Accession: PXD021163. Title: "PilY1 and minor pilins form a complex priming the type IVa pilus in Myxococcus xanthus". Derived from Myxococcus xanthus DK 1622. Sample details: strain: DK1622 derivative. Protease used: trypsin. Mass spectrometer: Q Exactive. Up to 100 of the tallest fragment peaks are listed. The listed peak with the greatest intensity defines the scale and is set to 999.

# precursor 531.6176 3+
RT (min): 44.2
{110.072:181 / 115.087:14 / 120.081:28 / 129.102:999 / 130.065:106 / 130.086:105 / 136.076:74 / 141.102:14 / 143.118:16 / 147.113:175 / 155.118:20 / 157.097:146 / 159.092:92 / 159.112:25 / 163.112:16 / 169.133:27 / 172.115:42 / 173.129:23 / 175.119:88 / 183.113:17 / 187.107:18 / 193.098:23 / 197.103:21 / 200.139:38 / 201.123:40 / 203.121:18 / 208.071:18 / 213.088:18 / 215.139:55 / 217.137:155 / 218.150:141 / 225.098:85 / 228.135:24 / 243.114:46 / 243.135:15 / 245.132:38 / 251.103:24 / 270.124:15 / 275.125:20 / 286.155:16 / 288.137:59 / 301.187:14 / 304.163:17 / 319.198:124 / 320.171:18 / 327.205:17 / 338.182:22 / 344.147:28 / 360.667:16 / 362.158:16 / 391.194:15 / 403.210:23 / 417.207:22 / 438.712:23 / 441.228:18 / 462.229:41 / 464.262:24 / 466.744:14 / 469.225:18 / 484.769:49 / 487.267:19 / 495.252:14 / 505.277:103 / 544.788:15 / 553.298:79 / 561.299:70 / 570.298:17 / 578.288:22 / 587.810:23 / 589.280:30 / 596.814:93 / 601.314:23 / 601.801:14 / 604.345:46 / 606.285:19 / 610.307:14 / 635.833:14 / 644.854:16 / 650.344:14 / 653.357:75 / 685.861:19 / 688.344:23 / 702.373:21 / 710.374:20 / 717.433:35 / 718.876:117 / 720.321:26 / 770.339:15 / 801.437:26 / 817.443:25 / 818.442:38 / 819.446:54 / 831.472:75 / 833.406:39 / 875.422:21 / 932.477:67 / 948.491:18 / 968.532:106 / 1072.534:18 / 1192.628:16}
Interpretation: GVMLSHHNLVWTAK (99%)
PTMs: none | Chemical formula: C72H113N21O18S | Cleavages seen: 12 of 13 | Protein: Long-chain-fatty-acid--CoA ligase (MXAN_3518, Q1D6L1) | Residues: 204-217 | Organism: Myxococcus xanthus | Observed mass: 1591.831 Da | Order taken from the database: G1-V2
Ions assigned: 129.102 -> a2, 110.072 -> imm(H), 147.113 -> y1, 217.137 -> internal ML-28, 157.097 -> b2, 218.150 -> y2, 319.198 -> y3, 718.876 -> y12^2, 968.532 -> y8, 130.086 -> y1-17, 505.277 -> y4, 596.814 -> y10^2, 159.092 -> imm(W), 225.098 -> internal SH, 553.298 -> y9^2, 653.357 -> y11^2, 831.472 -> y7, 288.137 -> b3, 484.769 -> y8^2, 604.345 -> y5, 201.123 -> y2-17, 245.132 -> internal ML, 200.139 -> y2-18, 717.433 -> y6, 344.147 -> internal SHH-18, 464.262 -> internal HNLV, 228.135 -> internal NL, 688.344 -> b12^2, 587.810 -> y10-18^2, 438.712 -> b8^2, 338.182 -> internal LSH, 197.103 -> internal SH-28, 275.125 -> internal HH, 487.267 -> y4-18, 469.225 -> internal MLSH, 320.171 -> internal LSH-18, 327.205 -> internal NLV, 362.158 -> internal SHH, 286.155 -> internal VW, 1192.628 -> y10, 544.788 -> b10^2, 270.124 -> b3-18, 495.252 -> b9^2, 301.187 -> y3-18